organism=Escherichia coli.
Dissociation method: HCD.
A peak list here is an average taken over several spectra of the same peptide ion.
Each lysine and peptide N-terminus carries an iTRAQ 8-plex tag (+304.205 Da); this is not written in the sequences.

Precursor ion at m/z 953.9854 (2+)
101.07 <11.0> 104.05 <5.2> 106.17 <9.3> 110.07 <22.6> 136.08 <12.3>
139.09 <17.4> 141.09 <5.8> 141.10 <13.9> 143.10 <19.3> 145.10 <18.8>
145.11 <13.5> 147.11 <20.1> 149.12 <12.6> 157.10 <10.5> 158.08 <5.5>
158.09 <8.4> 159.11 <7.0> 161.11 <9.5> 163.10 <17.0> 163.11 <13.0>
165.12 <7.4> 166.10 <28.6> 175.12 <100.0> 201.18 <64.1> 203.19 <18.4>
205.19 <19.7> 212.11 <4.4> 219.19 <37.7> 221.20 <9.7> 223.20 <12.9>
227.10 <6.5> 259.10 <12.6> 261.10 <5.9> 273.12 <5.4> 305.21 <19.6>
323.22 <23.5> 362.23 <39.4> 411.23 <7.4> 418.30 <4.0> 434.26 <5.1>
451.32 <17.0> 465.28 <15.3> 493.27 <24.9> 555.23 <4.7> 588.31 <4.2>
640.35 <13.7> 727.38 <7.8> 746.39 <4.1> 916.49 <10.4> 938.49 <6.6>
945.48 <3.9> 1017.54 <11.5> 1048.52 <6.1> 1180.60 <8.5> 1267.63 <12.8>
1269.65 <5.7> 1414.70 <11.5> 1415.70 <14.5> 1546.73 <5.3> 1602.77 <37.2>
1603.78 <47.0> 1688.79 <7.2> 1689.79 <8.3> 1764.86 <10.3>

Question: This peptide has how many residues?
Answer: The peptide has 15 residues.

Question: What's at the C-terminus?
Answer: R (arginine).

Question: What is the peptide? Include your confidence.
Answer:
* GMFSYTGLSAAQVDR - 99%

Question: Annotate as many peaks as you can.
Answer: 101.07 = immonium Q, 104.05 = immonium M, 136.08 = immonium Y, 158.09 = y1-NH3, 175.12 = y1, 273.12 = y2-NH3, 305.21 = intact tag, 362.23 = b1, 465.28 = a2, 493.27 = b2, 588.31 = y5, 640.35 = b3, 727.38 = b4, 746.39 = y7, 916.49 = y9, 945.48 = p-NH3++, 1017.54 = y10, 1048.52 = b7, 1180.60 = y11, 1267.63 = y12, 1414.70 = y13, 1415.70 = y13 isotope

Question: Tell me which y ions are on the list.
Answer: y1, y5, y7, y9, y10, y11, y12 and y13.

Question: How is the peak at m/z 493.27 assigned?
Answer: m/z 493.27 represents b2, namely the first 2 residues (GM), charge 1+.

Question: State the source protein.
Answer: Aromatic-amino-acid aminotransferase (tyrB, P04693), residues 347 to 361.

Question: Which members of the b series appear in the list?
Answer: b1, b2, b3, b4 and b7.